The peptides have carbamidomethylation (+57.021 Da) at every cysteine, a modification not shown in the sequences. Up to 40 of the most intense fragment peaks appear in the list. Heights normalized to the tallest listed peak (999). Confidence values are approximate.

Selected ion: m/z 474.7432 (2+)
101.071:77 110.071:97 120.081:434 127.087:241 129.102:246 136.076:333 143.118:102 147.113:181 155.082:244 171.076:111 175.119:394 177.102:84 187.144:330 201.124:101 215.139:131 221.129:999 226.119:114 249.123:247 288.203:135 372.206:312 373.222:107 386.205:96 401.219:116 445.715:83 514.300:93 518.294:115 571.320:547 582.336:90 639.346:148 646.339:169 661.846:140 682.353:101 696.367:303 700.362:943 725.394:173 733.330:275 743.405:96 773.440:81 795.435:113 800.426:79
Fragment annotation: 175.119 is y1+ +R, 288.203 is y2+ +I, 514.300 is y4+ +PE, 571.320 is y5+ +G, 700.362 is y6+ +E, 249.123 is b2+ +TF, 682.353 is y6-H2O+, 221.129 is a2+, 127.087 is internal GP-CO, 155.082 is internal GP, 120.081 is imm(F)
Best match: TFEGPEIR (confidence 0.99)
PTMs: none | Chemical formula: C42H65N11O14 | Precursor error: +0.6 ppm | Explained intensity: 50% | Bond coverage: 5 of 7 | Neutral mass: 947.472 Da | Peptide ends: one end was not made by the enzyme

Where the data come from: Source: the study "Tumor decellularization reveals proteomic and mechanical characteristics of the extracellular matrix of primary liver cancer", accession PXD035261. The sample comes from Homo sapiens. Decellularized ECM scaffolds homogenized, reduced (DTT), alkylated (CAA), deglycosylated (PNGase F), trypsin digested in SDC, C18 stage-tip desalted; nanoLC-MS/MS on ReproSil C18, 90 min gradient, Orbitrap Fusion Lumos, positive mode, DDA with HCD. Digest: trypsin. For these measurements the instrument was Orbitrap Fusion Lumos and fragmentation was done by HCD.